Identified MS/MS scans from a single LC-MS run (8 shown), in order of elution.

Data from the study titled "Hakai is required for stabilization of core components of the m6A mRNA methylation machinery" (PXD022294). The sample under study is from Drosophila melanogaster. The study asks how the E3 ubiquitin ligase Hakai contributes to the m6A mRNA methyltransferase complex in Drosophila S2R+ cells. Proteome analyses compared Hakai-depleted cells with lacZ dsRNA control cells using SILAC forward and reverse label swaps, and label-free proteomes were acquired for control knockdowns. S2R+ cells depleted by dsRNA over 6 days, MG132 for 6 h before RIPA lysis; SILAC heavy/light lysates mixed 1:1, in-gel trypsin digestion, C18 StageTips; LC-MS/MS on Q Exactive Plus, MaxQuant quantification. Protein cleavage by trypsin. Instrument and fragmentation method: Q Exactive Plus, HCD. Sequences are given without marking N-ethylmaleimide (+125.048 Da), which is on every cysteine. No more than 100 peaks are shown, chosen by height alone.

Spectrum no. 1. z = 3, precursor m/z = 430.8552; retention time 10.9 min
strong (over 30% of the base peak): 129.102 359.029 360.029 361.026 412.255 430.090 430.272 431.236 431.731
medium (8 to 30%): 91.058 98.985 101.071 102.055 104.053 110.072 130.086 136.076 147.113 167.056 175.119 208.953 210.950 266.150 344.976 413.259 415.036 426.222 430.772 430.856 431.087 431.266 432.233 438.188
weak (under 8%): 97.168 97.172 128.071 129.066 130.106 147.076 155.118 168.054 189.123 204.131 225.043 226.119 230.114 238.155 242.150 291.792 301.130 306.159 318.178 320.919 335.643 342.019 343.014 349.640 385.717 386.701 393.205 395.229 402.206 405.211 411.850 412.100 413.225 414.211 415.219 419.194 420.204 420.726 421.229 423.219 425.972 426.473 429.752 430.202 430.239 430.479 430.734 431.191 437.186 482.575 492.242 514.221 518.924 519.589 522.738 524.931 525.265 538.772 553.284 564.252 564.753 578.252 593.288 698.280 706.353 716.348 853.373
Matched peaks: y1 +K at 147.11, y3 +GN at 318.18, y4 +S at 405.21, y5 +S at 492.24, y6 +T at 593.29, y8 +ME at 853.37, y10++ +HH at 564.25, b2 +YH at 301.13, b3 +H at 438.19, b5++ +ME at 349.64, y1-H2O at 129.10, y1-NH3 at 130.09, precursor+++ at 430.86, immonium E at 102.06, immonium M at 104.05, immonium H at 110.07, immonium Y at 136.08, y1-H2O 13C at 130.11, precursor+++ 13C at 431.19, y10++ 13C at 564.75
Likeliest peptide: YHHMETSSGNK (firm, 99%)
Molecular formula: C53H79N17O19S
Matched intensity: 18%
Precursor neutral mass: 1289.544 Da

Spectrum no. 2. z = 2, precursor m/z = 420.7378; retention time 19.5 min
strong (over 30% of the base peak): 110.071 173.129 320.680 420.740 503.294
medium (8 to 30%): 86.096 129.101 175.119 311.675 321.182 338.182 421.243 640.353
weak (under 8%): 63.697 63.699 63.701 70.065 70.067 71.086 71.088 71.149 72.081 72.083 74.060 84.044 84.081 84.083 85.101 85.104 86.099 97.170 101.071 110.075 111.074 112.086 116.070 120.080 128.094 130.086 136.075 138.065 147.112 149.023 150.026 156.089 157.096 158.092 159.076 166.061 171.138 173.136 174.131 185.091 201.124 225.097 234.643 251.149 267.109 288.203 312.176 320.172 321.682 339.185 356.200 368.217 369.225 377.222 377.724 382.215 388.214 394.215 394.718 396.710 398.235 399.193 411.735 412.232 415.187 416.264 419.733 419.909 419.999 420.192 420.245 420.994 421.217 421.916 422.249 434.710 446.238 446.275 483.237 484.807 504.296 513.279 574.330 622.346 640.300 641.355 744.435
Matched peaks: y1 +R at 175.12, y2 +L at 288.20, y3 +Q at 416.26, y4 +S at 503.29, y5 +H at 640.35, y5++ at 320.68, y6++ +I at 377.22, b2 +SI at 201.12, b3 +H at 338.18, y1-NH3 at 158.09, y5-H2O at 622.35, y5-H2O++ at 311.68, y6-H2O++ at 368.22, b3-H2O at 320.17, a2 at 173.13, precursor-H2O++ at 411.74, precursor++ at 420.74, int(HS) at 225.10, int(IH) at 251.15, immonium Q-NH3 at 84.04, immonium L/I at 86.10, immonium Q at 101.07, immonium H at 110.07, immonium R-NH3 at 112.09, immonium H 13C at 111.07, a2 13C at 174.13, y5-H2O++ 13C at 312.18, y5++ 13C at 321.18, y5++ 13C2 at 321.68, b3 13C at 339.19, y6++ 13C at 377.72, precursor-H2O++ 13C at 412.23, precursor++ 13C at 421.24, y4 13C at 504.30, y5 13C at 641.36
Likeliest peptide: SIHSQLR (firm, 99%)
Molecular formula: C35H61N13O11
Matched intensity: 74%
Protein: Dynein heavy chain, cytoplasmic (Dhc64C, P37276)
Precursor neutral mass: 839.461 Da

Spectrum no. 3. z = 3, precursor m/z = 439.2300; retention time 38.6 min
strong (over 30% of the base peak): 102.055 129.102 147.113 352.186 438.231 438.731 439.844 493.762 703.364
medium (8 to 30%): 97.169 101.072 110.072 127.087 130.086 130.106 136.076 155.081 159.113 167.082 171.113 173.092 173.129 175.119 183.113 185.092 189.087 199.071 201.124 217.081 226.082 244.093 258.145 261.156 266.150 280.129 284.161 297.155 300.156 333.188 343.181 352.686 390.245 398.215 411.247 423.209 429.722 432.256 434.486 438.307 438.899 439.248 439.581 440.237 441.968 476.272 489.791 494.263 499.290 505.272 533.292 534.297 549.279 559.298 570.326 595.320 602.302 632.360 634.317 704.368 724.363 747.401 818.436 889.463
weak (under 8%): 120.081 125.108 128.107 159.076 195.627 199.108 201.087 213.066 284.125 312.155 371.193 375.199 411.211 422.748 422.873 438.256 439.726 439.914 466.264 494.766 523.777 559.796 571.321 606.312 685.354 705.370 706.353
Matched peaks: y1 +K at 147.11, y2 +N at 261.16, y3 +H at 398.22, y5 +AH at 606.31, y6 +P at 703.36, y6++ at 352.19, y8 +SV at 889.46, y9++ +P at 493.76, b2 +LS at 201.12, y1-H2O at 129.10, y1-NH3 at 130.09, y10-H2O++ at 549.28, b2-H2O at 183.11, b3-H2O at 312.16, a2 at 173.13, int(PSV-H2O) at 266.15, int(PSV) at 284.16, immonium E at 102.06, immonium H at 110.07, y1-H2O 13C at 130.11, y6++ 13C at 352.69, y9++ 13C at 494.26, y9++ 13C2 at 494.77, y6 13C at 704.37, y6 13C2 at 705.37
Likeliest peptide: LSEPSVPAHHNK (firm, 99%)
Molecular formula: C57H90N18O18
Matched intensity: 39%
Protein: Ubiquitin carboxyl-terminal hydrolase puf (puf, Q9VC56)
Precursor neutral mass: 1314.668 Da
Likely also present: AKADIAIEDSKR, charge 3, m/z 439.58; its peaks: y1 at 175.12, y3 at 390.25, b5 at 499.29, y4 at 505.27, b6 at 570.33, y5 at 634.32, y6 at 747.40, y7 at 818.44

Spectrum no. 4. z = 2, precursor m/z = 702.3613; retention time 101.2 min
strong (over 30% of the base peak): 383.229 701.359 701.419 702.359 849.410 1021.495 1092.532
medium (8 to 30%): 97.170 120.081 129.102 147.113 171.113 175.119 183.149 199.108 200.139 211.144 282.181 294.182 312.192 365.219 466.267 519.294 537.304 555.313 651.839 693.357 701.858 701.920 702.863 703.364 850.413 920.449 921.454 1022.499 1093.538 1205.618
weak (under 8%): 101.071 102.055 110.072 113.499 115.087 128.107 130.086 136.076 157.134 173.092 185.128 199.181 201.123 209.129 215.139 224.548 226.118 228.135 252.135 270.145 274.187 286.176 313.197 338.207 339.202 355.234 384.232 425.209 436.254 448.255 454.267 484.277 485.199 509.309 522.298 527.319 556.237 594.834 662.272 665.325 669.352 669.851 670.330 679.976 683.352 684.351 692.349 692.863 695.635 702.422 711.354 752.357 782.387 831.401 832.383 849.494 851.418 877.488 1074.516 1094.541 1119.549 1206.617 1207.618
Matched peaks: y1 +K at 147.11, y2 +F at 294.18, y3 +A at 365.22, y6 +AND at 665.33, y7 +S at 752.36, y8 +P at 849.41, y8++ at 425.21, y9 +A at 920.45, y10 +T at 1021.50, y11 +A at 1092.53, y12 +L at 1205.62, y13++ +P at 651.84, b2 +TP at 199.11, b3 +L at 312.19, b4 +A at 383.23, b5 +T at 484.28, b6 +A at 555.31, y1-H2O at 129.10, y1-NH3 at 130.09, y8-H2O at 831.40, y8-NH3 at 832.38, y11-H2O at 1074.52, b5-H2O at 466.27, b6-H2O at 537.30, a2 at 171.11, a4 at 355.23, a6 at 527.32, precursor-H2O++ at 693.36, precursor++ at 702.36, int(LA-CO) at 157.13, int(AT) at 173.09, int(PL-CO) at 183.15, int(LA) at 185.13, int(PL) at 211.14, int(TAP-H2O) at 252.14, int(TAP) at 270.15, int(PLA) at 282.18, int(LAT) at 286.18, int(PLATA) at 454.27, int(PSAND) at 485.20, int(PSANDA) at 556.24, immonium F at 120.08, b3 13C at 313.20, b4 13C at 384.23, precursor++ 13C at 702.86, precursor++ 13C2 at 703.36, y8 13C at 850.41, y8 13C2 at 851.42, y9 13C at 921.45, y10 13C at 1022.50, y11 13C at 1093.54, y11 13C2 at 1094.54, y12 13C at 1206.62, y12 13C2 at 1207.62
Likeliest peptide: TPLATAPSANDAFK (firm, 99%)
Molecular formula: C62H98N16O21
Matched intensity: 68%
Precursor neutral mass: 1402.708 Da

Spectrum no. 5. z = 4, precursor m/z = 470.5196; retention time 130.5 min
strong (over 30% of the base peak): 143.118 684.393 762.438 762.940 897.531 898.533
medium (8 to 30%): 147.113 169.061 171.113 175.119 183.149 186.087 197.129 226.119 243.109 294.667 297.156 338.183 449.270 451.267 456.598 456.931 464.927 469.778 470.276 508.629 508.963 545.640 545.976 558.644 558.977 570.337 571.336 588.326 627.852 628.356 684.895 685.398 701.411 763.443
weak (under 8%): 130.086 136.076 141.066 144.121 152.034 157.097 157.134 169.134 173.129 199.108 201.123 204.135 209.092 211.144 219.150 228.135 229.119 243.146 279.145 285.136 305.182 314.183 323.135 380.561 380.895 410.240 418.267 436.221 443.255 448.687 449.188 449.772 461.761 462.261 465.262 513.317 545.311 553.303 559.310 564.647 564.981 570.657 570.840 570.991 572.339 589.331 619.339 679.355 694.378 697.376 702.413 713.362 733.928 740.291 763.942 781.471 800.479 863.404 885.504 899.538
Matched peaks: y1 +R at 175.12, y2 +Y at 338.18, y3 +I at 451.27, y4 +H at 588.33, y4++ at 294.67, y5 +L at 701.41, y6 +V at 800.48, y7 +P at 897.53, y7++ at 449.27, y8++ +K at 513.32, y9++ +N at 570.34, y9+++ at 380.56, y10++ +D at 627.85, y11++ +L at 684.39, y11+++ at 456.60, y12++ +V at 733.93, y13++ +G at 762.44, y13+++ at 508.63, b2 +GL at 171.11, b3 +G at 228.14, y10-NH3++ at 619.34, a2 at 143.12, int(GV) at 157.10, int(PV-CO) at 169.13, int(GQ) at 186.09, int(PV) at 197.13, int(LD-CO) at 201.12, int(LD) at 229.12, int(GQG) at 243.11, int(NK) at 243.15, immonium Y at 136.08, a2 13C at 144.12, y9+++ 13C at 380.90, y7++ 13C at 449.77, y11+++ 13C at 456.93, y13+++ 13C at 508.96, y9++ 13C at 570.84, y4 13C at 589.33, y10++ 13C at 628.36, y11++ 13C at 684.90, y11++ 13C2 at 685.40, y5 13C at 702.41, y13++ 13C at 762.94, y13++ 13C2 at 763.44, y13++ 13C3 at 763.94, y7 13C at 898.53, y7 13C2 at 899.54
Likeliest peptide: GLGQGVLDNKPVLHIYR (firm, 99%)
Molecular formula: C85H139N25O23
Matched intensity: 66%
Protein: Alpha-mannosidase 2 (alpha-Man-IIa, Q24451)
Precursor neutral mass: 1878.049 Da

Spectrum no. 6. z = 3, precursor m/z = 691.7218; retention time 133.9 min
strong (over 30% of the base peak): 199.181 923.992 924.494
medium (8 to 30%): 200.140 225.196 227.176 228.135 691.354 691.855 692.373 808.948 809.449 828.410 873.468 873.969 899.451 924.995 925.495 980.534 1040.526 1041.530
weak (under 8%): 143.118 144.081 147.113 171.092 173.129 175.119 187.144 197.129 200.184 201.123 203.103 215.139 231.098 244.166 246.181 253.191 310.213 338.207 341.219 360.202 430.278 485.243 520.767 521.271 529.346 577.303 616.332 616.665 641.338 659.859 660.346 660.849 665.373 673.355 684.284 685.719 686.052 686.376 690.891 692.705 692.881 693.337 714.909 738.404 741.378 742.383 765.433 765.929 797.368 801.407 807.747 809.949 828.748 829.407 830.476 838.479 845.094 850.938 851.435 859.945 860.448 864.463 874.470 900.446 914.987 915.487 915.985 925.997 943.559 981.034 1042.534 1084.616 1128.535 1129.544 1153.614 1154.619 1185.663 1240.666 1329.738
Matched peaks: y1 +K at 147.11, y2 +V at 246.18, y7 at 830.48, y8 +I at 943.56, y11 +EEK at 1329.74, y11++ at 665.37, y12++ +V at 714.91, y13++ +T at 765.43, y14++ +S at 808.95, y16++ +TE at 923.99, y16+++ at 616.33, y17++ +I at 980.53, b2 +LI at 227.18, y15-H2O++ at 864.46, y16-H2O++ at 914.99, b3-H2O at 310.21, a2 at 199.18, precursor-H2O+++ at 685.72, int(TV-CO) at 173.13, int(IT-CO) at 187.14, int(IT-H2O) at 197.13, int(TV) at 201.12, int(TE-CO) at 203.10, int(IT) at 215.14, int(TE) at 231.10, a2 13C at 200.18, y16+++ 13C at 616.67, precursor-H2O+++ 13C at 686.05, y13++ 13C at 765.93, y14++ 13C at 809.45, y14++ 13C2 at 809.95, y16-H2O++ 13C at 915.49, y16-H2O++ 13C2 at 915.99, y16++ 13C at 924.49, y16++ 13C2 at 925.00, y16++ 13C3 at 925.50, y17++ 13C at 981.03
Likeliest peptide: LITESTVEEKIVERAEVK (firm, 99%)
Molecular formula: C90H157N23O32
Matched intensity: 55%
Protein: Chromatin-remodeling complex ATPase chain Iswi (Iswi, Q24368)
Precursor neutral mass: 2072.144 Da

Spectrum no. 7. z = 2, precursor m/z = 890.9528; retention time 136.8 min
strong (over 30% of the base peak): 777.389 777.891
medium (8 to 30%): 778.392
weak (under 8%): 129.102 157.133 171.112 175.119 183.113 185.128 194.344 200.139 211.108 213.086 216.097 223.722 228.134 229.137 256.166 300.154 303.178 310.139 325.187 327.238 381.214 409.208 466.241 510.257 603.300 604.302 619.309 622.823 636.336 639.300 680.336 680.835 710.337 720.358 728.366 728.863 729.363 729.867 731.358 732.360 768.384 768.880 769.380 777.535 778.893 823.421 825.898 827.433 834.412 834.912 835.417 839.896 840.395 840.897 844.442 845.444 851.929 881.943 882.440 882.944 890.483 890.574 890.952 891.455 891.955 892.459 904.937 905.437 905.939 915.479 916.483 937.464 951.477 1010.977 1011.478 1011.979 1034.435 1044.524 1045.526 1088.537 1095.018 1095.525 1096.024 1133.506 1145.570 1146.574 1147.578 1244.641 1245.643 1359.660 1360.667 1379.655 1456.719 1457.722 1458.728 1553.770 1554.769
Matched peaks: y1 +R at 175.12, y2 +Q at 303.18, y3 +Y at 466.24, y4 +H at 603.30, y5 +Q at 731.36, y6 +L at 844.44, y7 +A at 915.48, y8 +E at 1044.52, y9 +T at 1145.57, y10 +V at 1244.64, y10++ at 622.82, y11 +D at 1359.66, y11++ at 680.34, y12 +P at 1456.72, y12++ at 728.86, y13 +P at 1553.77, y13++ at 777.39, y14++ +N at 834.41, b2 +LN at 228.13, b3 +P at 325.19, b6 +PDV at 636.34, b9 +TEA at 937.46, y13-H2O++ at 768.38, y13-NH3++ at 768.88, y14-NH3++ at 825.90, b2-NH3 at 211.11, b6-NH3 at 619.31, b7-NH3 at 720.36, a2 at 200.14, precursor-H2O++ at 881.94, precursor-NH3++ at 882.44, precursor++ at 890.95, int(AL-CO) at 157.13, int(AL) at 185.13, int(PD) at 213.09, int(PPD) at 310.14, int(PPDV) at 409.21, int(PPDVT) at 510.26, int(PPDVTE) at 639.30, b2 13C at 229.14, y4 13C at 604.30, y11++ 13C at 680.84, y12++ 13C at 729.36, y12++ 13C2 at 729.87, y5 13C at 732.36, y13-NH3++ 13C at 769.38, y13++ 13C at 777.89, y13++ 13C2 at 778.39, y13++ 13C3 at 778.89, y14++ 13C at 834.91, y14++ 13C2 at 835.42, y6 13C at 845.44, precursor-NH3++ 13C at 882.94, precursor++ 13C at 891.46, precursor++ 13C2 at 891.96, precursor++ 13C3 at 892.46, y7 13C at 916.48, y8 13C at 1045.53, y9 13C at 1146.57, y9 13C2 at 1147.58, y10 13C at 1245.64, y11 13C at 1360.67, y12 13C at 1457.72, y12 13C2 at 1458.73, y13 13C at 1554.77
Likeliest peptide: LNPPDVTEALQHYQR (firm, 99%)
Molecular formula: C78H121N23O25
Matched intensity: 90%
Protein: E3 SUMO-protein ligase RanBP2 (Nup358, A0A0B4K7J2)
Precursor neutral mass: 1779.891 Da

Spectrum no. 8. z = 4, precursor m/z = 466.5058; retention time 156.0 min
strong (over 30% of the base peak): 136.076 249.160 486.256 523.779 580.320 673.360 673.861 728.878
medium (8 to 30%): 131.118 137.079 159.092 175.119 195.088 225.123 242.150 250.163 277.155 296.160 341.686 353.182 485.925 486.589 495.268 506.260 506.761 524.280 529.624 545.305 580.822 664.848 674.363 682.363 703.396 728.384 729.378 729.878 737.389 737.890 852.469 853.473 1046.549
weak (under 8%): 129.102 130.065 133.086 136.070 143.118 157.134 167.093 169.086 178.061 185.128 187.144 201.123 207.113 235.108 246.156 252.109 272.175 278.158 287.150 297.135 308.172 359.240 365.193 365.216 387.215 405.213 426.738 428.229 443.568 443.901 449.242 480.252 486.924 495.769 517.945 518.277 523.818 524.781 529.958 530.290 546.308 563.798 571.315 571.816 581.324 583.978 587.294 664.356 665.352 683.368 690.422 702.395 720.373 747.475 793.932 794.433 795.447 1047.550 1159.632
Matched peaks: y1 +R at 175.12, y2 +A at 246.16, y3 +I at 359.24, y5 +GE at 545.31, y6 +H at 682.36, y6++ at 341.69, y7 +L at 795.45, y8 +G at 852.47, y8++ at 426.74, y9++ +H at 495.27, y10 +G at 1046.55, y10++ at 523.78, y11 +L at 1159.63, y11++ at 580.32, y11+++ at 387.22, y12++ +W at 673.36, y12+++ at 449.24, y13++ +Q at 737.39, y14++ +L at 793.93, y14+++ at 529.62, y15+++ +Y at 583.98, b2 +IY at 277.16, y6-H2O at 664.36, y11-H2O++ at 571.32, y12-NH3++ at 664.85, y13-H2O++ at 728.38, y13-NH3++ at 728.88, a2 at 249.16, int(IA-CO) at 157.13, int(GH-CO) at 167.09, int(IA) at 185.13, int(GH) at 195.09, int(LQ) at 242.15, int(GHG) at 252.11, int(LGH) at 308.17, int(LGHG) at 365.19, int(YLQ) at 405.21, int(LQW) at 428.23, immonium Y at 136.08, immonium W at 159.09, immonium Y 13C at 137.08, a2 13C at 250.16, b2 13C at 278.16, y9++ 13C at 495.77, y10++ 13C at 524.28, y10++ 13C2 at 524.78, y14+++ 13C at 529.96, y14+++ 13C2 at 530.29, y5 13C at 546.31, y11-H2O++ 13C at 571.82, y11++ 13C at 580.82, y11++ 13C2 at 581.32, y12-NH3++ 13C at 665.35, y12++ 13C at 673.86, y12++ 13C2 at 674.36, y6 13C at 683.37, y13-NH3++ 13C at 729.38, y13-NH3++ 13C2 at 729.88, y13++ 13C at 737.89, y14++ 13C at 794.43, y8 13C at 853.47, y10 13C at 1047.55
Likeliest peptide: IYLQWLGHGLHGEIAR (firm, 99%)
Molecular formula: C87H131N25O21
Matched intensity: 76%
Protein: E3 ubiquitin-protein ligase UBR1 (Ubr1, Q9VX91)
Precursor neutral mass: 1861.994 Da